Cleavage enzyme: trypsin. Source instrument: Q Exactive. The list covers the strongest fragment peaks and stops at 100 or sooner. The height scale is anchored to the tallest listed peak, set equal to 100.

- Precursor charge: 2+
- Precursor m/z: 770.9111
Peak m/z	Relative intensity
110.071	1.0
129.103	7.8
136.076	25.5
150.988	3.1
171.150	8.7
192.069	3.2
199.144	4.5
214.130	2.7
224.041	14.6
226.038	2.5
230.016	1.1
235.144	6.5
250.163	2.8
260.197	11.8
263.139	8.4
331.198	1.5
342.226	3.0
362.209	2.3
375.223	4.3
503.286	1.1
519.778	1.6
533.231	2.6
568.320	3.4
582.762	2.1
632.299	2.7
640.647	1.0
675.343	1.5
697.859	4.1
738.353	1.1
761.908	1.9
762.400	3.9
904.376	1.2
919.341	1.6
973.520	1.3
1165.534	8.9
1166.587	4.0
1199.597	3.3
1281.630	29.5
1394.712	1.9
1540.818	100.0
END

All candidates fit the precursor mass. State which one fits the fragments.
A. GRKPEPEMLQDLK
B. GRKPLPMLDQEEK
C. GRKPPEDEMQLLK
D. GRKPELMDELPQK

The answer is GRKPEPEMLQDLK, option A. How many b and y ions does each candidate match? 12 for A, 5 for B, 7 for C and 7 for D.

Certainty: 0.99
Interpreted peaks: 129.103 is y(1)-H2O, 214.130 is b(2), 260.197 is y(2), 342.226 is b(3), 375.223 is y(3), 503.286 is y(4), 519.778 is b(9)^2+, 568.320 is b(5), 697.859 is b(12)^2+, 761.908 is p-H2O^2+, 762.400 is p-NH3^2+, 1166.587 is b(10), 1199.597 is y(10), 1281.630 is b(11), 1394.712 is b(12), 1540.818 is p